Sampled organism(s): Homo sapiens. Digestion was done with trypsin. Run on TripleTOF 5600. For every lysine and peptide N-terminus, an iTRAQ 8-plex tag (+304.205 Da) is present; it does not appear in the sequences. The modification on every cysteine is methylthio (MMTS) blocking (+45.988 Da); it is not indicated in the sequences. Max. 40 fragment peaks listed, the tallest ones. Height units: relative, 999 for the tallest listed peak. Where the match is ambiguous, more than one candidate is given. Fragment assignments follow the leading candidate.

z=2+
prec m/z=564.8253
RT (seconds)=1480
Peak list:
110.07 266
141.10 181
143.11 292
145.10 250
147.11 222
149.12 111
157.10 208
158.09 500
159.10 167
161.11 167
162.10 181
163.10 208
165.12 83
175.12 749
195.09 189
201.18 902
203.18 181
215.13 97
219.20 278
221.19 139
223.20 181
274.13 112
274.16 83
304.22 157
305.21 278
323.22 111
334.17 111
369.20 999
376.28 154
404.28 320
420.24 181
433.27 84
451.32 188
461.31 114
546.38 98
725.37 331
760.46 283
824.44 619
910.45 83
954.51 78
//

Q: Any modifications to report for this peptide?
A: No reportable modification.

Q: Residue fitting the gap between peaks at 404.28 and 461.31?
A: A difference of 57.03 is observed; it matches glycine (G), residue mass 57.02.

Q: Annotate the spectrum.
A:
mz,ion
175.12,y1 +R
369.20,y3 +GH
725.37,y7
404.28,b1 +V
461.31,b2 +G
760.46,b5 +IAD
376.28,a1
546.38,a3
110.07,Imm-H
305.21,whole tag

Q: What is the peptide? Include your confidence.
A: VGIADGHR
Estimated confidence: highly likely

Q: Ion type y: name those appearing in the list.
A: y1, y3 and y7.

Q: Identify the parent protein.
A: ATP-dependent 6-phosphofructokinase, platelet type (PFKP, Q01813), residues 435 to 442.